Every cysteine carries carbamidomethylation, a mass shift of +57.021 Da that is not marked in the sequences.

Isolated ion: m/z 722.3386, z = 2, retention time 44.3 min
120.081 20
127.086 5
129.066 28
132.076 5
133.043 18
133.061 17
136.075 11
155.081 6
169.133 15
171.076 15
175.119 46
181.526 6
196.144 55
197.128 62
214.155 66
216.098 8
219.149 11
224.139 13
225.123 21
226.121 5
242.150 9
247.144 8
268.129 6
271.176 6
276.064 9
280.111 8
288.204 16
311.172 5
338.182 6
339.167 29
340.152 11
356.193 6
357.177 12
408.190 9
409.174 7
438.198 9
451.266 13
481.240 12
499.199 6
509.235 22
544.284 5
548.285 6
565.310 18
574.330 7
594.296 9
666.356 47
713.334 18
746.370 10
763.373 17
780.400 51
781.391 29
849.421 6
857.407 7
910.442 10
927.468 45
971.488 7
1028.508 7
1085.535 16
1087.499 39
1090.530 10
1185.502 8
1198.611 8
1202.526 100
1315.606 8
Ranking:
#1 QIN(+0.98)CFNTNYLR: 0.99
PTMs: deamidation on N3
Molecular formula: C62H94N18O20S
Theoretical neutral mass: 1442.6612 Da
Precursor mass error: +1.0 ppm
Matched intensity: 60%
Backbone bonds with an ion: 10 of 10
Measured neutral mass: 1442.663 Da
Ions assigned:
- immonium F, 120.081
- immonium C(cam), 133.043
- immonium Y, 136.075
- y1, 175.119
- a2, 214.155
- internal NT, 216.098
- b2-H2O, 224.139
- b2-NH3, 225.123
- b2, 242.150
- y2-NH3, 271.176
- internal N(+0.98)C, 276.064
- y2, 288.204
- b3-H2O, 339.167
- b3-NH3, 340.152
- b3, 357.177
- y3, 451.266
- b4-H2O, 499.199
- y4-NH3, 548.285
- y4, 565.310
- y5, 666.356
- p-H2O(2+), 713.334
- y6-NH3, 763.373
- y6, 780.400
- y7-NH3, 910.442
- y7, 927.468
- y8, 1087.499
- y9-NH3, 1185.502
- y9, 1202.526
- y10, 1315.606

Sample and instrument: The origin of the sample is Mus musculus. Experimental condition: material: liver extracellular matrix scaffold; genotype: wild type (Mfap2+/+ littermate); treatment: carbon tetrachloride (CCl4) injection; time: 8 weeks of CCl4; extract: decellularized insoluble matrix, in-solution digest. Protein digestion was performed with trypsin. MS instrument: LTQ Orbitrap Elite | fragmentation: HCD.